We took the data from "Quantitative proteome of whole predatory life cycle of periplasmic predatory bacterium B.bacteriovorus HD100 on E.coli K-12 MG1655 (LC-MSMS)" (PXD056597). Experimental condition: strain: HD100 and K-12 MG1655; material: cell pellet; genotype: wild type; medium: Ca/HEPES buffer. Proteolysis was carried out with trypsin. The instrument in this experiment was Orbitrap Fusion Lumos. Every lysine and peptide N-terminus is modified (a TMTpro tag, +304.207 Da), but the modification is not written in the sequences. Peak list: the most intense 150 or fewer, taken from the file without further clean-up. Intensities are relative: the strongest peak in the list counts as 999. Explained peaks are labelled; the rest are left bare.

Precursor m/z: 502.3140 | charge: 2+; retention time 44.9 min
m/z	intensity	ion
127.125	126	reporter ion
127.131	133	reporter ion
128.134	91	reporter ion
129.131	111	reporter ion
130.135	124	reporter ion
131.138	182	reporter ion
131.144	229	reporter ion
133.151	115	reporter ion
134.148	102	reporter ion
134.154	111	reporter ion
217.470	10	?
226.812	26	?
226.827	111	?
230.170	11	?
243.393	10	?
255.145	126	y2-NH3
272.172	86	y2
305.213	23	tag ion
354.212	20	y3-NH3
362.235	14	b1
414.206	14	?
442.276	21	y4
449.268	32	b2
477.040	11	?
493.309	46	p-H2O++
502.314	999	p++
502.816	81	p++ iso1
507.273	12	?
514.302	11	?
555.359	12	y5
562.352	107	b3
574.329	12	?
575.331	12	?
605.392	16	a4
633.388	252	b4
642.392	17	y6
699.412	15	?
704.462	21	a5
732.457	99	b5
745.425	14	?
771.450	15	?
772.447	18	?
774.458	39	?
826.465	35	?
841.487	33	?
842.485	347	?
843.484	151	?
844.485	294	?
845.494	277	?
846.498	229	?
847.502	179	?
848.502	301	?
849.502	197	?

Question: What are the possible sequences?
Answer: GSLAVPR
How sure: 99%